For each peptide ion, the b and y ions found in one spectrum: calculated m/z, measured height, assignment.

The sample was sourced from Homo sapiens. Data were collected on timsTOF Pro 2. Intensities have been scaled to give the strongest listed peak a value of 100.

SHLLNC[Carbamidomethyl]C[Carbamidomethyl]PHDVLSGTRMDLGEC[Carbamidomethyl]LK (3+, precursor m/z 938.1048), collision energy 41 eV
225.0982 46 b2
338.1823 100 b3
420.2275 38 y3
451.2664 52 b4
565.3093 56 b5
617.7582 74 b10^2
667.2924 64 b11^2
719.3756 23 y6
725.3399 35 b6
789.9025 68 y14^2
924.4356 73 b16^2
1044.4872 36 y18^2
1047.4694 41 b18^2
1124.5026 67 y19^2
1181.5239 95 y20^2
1234.5092 28 b10
1238.0660 51 y21^2
1294.6080 34 y22^2
1366.6454 15 y12

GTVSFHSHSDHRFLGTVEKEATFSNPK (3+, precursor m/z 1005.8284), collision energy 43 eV
445.2405 59 y4
629.3042 79 b6
893.4363 62 y8
940.4272 49 b9
981.0156 62 y17^2
1055.4541 66 b10
1194.0906 72 y21^2
1262.6200 100 y22^2
1329.6384 71 b24^2

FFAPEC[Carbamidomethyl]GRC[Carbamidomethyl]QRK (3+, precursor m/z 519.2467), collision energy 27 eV
295.1441 17 b2
296.1552 19 y4^2
366.1812 24 b3
463.2340 4 b4
482.7318 17 y7^2
483.2185 18 b8^2
547.2531 27 y8^2
595.7795 73 y9^2
631.2980 100 y10^2
704.8323 37 y11^2
705.3137 5 b11^2
964.4564 13 y7

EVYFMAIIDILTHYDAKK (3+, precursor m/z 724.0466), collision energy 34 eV
346.2449 21 y3
392.1816 43 b3
461.2718 29 y4
539.2500 25 b4
544.8086 45 y9^2
602.3220 49 y10^2
624.3351 31 y5
658.8641 57 y11^2
670.2905 24 b5
715.4061 51 y12^2
750.9247 81 y13^2
761.3940 43 y6
816.4449 100 y14^2
854.4117 21 b7
862.4418 46 y7
889.9791 91 y15^2
971.5108 55 y16^2
975.5258 32 y8
1082.5227 12 b9
1088.6099 17 y9
1203.6368 28 y10
1316.7208 14 y11